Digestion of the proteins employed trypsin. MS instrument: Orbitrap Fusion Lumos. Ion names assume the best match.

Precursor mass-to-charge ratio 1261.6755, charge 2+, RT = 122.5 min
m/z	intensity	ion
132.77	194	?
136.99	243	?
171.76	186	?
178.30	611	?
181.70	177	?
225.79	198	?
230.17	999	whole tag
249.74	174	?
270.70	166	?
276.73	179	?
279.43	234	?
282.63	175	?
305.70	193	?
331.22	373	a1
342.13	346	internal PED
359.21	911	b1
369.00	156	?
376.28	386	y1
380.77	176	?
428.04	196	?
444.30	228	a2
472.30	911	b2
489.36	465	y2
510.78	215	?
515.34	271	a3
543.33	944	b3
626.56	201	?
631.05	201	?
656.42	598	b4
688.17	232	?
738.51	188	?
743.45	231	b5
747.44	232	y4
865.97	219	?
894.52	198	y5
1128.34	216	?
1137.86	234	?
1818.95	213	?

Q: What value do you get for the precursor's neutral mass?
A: 2521.336 Da, found by subtracting 1.00728 from the m/z and multiplying the difference by 2.

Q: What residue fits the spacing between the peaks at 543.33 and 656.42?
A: The gap comes to 113.09. The residue that fits is leucine or isoleucine (L/I), residue mass 113.08.

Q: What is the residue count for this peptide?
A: Residues: 18.

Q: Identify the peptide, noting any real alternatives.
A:
1. [TMT6plex]-ELALSSPEDLTQDFEELK[TMT6plex]: very strong, 99%